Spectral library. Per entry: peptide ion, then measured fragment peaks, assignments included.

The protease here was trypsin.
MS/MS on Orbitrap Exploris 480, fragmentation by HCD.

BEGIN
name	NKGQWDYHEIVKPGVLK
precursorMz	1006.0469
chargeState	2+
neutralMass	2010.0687
Product m/z|abundance|annotation
111.786|75|
111.842|166|
111.898|108|
122.006|51|
129.103|241|y(1)-H2O
142.646|52|
147.114|65|y(1)
226.122|73|b(2)-NH3
243.146|160|b(2)
254.152|139|internal-PGV
260.199|116|y(2)
300.169|65|b(3)
301.132|87|internal-YH
367.235|108|internal-PGVL
382.247|69|internal-VKPG
428.229|76|b(4)
495.332|117|
513.342|999|y(5)
614.314|102|b(5)
641.437|384|y(6)
685.841|69|b(11)++
729.340|176|b(6)
740.508|99|y(7)
776.894|68|
792.447|77|y(13)++
853.584|93|y(8)
876.453|223|b(15)++
884.981|287|y(15)++
885.480|512|y(15)++ iso1
892.397|94|b(7)
919.520|68|
924.485|85|b(16)-NH3++
932.998|123|b(16)++
933.487|295|
941.999|109|
942.503|197|
942.990|72|
949.529|126|
954.020|97|
965.611|82|y(9)-NH3
980.023|68|
982.645|137|y(9)
988.546|70|
989.028|92|
997.043|122|prec-H2O++
997.543|578|prec-NH3++
1001.487|76|
1029.465|169|b(8)
1119.704|198|y(10)
1158.515|184|b(9)
1271.593|203|b(10)
1282.765|236|y(11)
1353.637|109|b(11)-NH3
1354.598|68|
1370.655|285|b(11)
1397.781|170|y(12)
1498.766|240|b(12)
1583.869|107|y(13)
1584.882|123|y(13) iso1
1769.959|103|
END
Confidence: 0.98

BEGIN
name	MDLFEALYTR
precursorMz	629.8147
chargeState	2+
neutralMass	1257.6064
Product m/z|abundance|annotation
103.298|24|
104.053|280|M immonium
120.082|167|F immonium
129.103|35|
136.076|33|Y immonium
174.059|63|
175.120|95|y(1)
178.769|27|
199.183|27|
201.071|95|
201.125|66|internal-DL-CO
219.080|150|a(2)
227.716|27|
229.120|52|internal-DL
233.166|117|internal-LF-CO
247.076|713|b(2)
261.163|74|internal-LF
276.169|83|y(2)
277.122|58|internal-FE
314.157|39|
348.153|44|
360.161|350|b(3)
376.190|42|internal-DLF
439.234|183|y(3)
461.230|88|
462.228|27|
479.228|42|
552.316|226|y(4)
623.355|612|y(5)
638.354|132|
652.123|34|
664.754|29|
734.378|51|
752.398|959|y(6)
796.915|46|
832.436|36|
899.468|999|y(7)
899.659|16|
995.505|40|
1012.549|336|y(8)
1127.578|286|y(9)
1171.454|28|
END
Confidence: 0.99

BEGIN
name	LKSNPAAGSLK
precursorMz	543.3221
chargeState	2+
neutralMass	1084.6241
Product m/z|abundance|annotation
129.103|999|y(1)-H2O
129.115|62|
130.087|36|y(1)-NH3
146.755|32|
147.114|95|y(1)
214.641|32|
242.188|160|b(2)
272.028|32|
277.386|31|
313.153|32|
329.220|49|b(3)
331.200|36|
347.237|28|
358.174|42|
404.255|59|y(4)
430.207|51|
475.288|73|y(5)
486.779|222|y(10)++
534.318|67|prec-H2O++
534.813|42|prec-NH3++
546.334|39|y(6)
571.668|34|
643.378|360|y(7)
643.501|37|
675.794|35|
757.424|149|y(8)
826.452|69|b(9)
844.458|816|y(9)
844.639|28|
983.510|41|
END
Confidence: 0.99

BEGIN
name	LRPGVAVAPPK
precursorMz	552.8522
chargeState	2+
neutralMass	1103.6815
Product m/z|abundance|annotation
101.108|84|K immonium
102.056|95|
104.054|150|
110.072|82|
126.056|77|
129.103|859|y(1)-H2O
136.077|176|
147.114|103|y(1)
155.119|136|
171.077|126|
175.120|159|
189.088|81|
203.123|156|
233.130|283|
244.166|191|y(2)
253.167|117|b(2)-NH3
270.195|103|b(2)
284.174|65|
290.121|69|
338.186|68|
341.220|723|y(3)
347.228|83|b(7)++
367.204|84|
376.154|125|
382.745|125|b(8)++
412.261|65|y(4)
466.279|79|
480.553|180|
480.887|189|
481.225|83|
512.718|136|
526.221|75|
531.292|144|
532.752|256|
544.777|178|
562.279|144|
581.759|63|
583.328|78|
590.269|254|
594.380|101|b(6)
602.295|111|
603.328|101|
646.323|84|
656.280|78|
656.781|90|
665.453|89|a(7)
671.801|235|
690.368|114|
693.318|108|
693.450|157|b(7)
701.364|110|
713.376|89|
720.329|114|
733.350|556|
736.487|347|a(8)
764.483|999|b(8)
814.452|85|
821.410|88|
835.515|103|y(9)
846.437|879|
936.412|87|
977.477|729|
1051.436|150|
1064.514|77|
END
Confidence: 0.99

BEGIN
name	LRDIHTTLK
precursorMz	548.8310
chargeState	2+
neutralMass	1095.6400
Product m/z|abundance|annotation
110.072|439|H immonium
129.103|999|y(1)-H2O
129.115|59|R immonium
130.087|195|y(1)-NH3
147.114|391|y(1)
187.145|114|
199.182|537|
226.121|77|
227.176|89|
240.136|84|
251.152|73|
253.095|301|
257.199|62|
260.199|108|y(2)
275.210|254|
318.186|74|b(5)++
359.704|63|b(6)-H2O++
361.248|56|y(3)
364.236|152|
368.711|94|b(6)++
377.154|94|
388.217|78|
397.224|140|
399.169|62|
401.221|137|
408.176|72|
410.230|384|b(7)-H2O++
417.259|65|
419.237|157|b(7)++
462.297|72|y(4)
466.773|115|b(8)-H2O++
467.566|96|
467.904|79|
471.171|60|
473.574|423|
473.906|224|
475.778|73|b(8)++
491.284|345|
511.270|67|
511.599|65|
517.812|87|
530.823|77|
539.825|238|prec-H2O++
583.810|70|
586.194|226|
604.369|252|
635.363|147|b(5)
636.803|168|
637.296|62|
641.327|146|
645.805|94|
646.316|61|
700.847|177|
705.417|320|
709.854|639|
714.285|88|
766.898|64|
812.370|138|
819.453|83|b(7)-H2O
833.513|76|
837.471|74|b(7)
940.455|61|
948.546|70|
950.548|100|b(8)
END
Confidence: 0.95

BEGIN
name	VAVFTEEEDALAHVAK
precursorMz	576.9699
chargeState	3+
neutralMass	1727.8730
Product m/z|abundance|annotation
120.081|28|F immonium
143.119|56|a(2)
169.134|72|
171.114|74|b(2)
171.150|150|
197.130|51|
199.145|378|
211.146|12|
218.151|12|y(2)
219.150|21|
221.129|11|
231.095|12|
247.145|11|
267.208|17|
268.167|20|
270.183|12|b(3)
312.230|38|
333.191|11|
422.229|391|
454.278|17|y(4)
478.772|94|
519.271|13|
525.316|24|y(5)
638.403|14|y(6)
647.330|217|
656.827|23|y(12)++
709.437|13|y(7)
730.364|20|y(13)++
746.398|88|
766.369|15|
824.470|20|y(8)
825.456|14|
826.424|15|
843.452|999|
913.446|10|
953.511|20|y(9)
956.536|126|
984.485|24|
1082.553|24|y(10)
1211.591|14|y(11)
1312.641|15|y(12)
END
Confidence: 0.99